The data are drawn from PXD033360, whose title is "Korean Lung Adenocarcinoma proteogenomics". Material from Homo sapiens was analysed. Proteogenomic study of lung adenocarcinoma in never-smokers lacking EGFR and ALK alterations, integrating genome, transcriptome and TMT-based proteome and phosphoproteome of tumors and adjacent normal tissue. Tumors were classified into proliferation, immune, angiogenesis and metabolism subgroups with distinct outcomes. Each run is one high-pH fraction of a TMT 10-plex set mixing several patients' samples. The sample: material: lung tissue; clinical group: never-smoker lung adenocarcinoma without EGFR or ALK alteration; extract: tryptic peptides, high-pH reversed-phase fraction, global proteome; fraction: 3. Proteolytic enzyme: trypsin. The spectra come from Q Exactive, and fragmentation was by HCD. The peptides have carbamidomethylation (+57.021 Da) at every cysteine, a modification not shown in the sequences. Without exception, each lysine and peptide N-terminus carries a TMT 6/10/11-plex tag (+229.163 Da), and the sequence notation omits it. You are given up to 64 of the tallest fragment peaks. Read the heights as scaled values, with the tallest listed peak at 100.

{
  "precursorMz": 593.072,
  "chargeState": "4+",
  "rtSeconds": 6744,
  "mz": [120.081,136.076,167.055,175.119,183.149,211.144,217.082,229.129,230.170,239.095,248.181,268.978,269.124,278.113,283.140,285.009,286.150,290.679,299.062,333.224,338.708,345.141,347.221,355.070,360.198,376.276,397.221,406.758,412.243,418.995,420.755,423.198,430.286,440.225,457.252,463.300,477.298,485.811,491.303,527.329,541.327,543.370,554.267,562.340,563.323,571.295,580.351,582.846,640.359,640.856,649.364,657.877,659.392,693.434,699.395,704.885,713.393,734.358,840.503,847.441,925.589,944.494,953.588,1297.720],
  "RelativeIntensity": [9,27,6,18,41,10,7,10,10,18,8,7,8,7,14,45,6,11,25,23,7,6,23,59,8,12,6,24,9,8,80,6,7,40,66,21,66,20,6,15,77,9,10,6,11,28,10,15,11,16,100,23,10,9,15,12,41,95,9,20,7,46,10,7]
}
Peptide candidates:
  RGHLFLQTDQPIYNPGQR: 99%
Modified residues: only the fixed ones; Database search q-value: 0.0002; Neutral mass: 2368.259 Da
Marked peaks: 120.081 is F immonium, 136.076 is Y immonium, 175.119 is y1+, 183.149 is int. PI-CO, 211.144 is int. PI, 217.082 is int. TD, 229.129 is y4++, 230.170 is cleaved tag, 269.124 is int. NPG, 278.113 is int. YN, 283.140 is int. PGQ, 286.150 is y5++, 290.679 is b3++, 338.708 is b4-NH3++, 345.141 is int. QTD, 347.221 is b4++, 360.198 is y3+, 412.243 is b5-NH3++, 420.755 is b5++, 440.225 is y4-NH3+, 457.252 is y4+, 477.298 is b6++, 541.327 is b7++, 554.267 is y5-NH3+, 562.340 is b3-H2O+, 563.323 is b3-NH3+, 571.295 is y5+, 580.351 is b3+, 582.846 is b8-H2O++, 640.359 is b9-H2O++, 640.856 is b9-NH3++, 649.364 is b9++, 693.434 is b4+, 704.885 is b10-NH3++, 713.393 is b10++, 734.358 is y6+, 840.503 is b5+, 847.441 is y7+, 925.589 is a6+, 944.494 is y8+, 953.588 is b6+, 1297.720 is b9+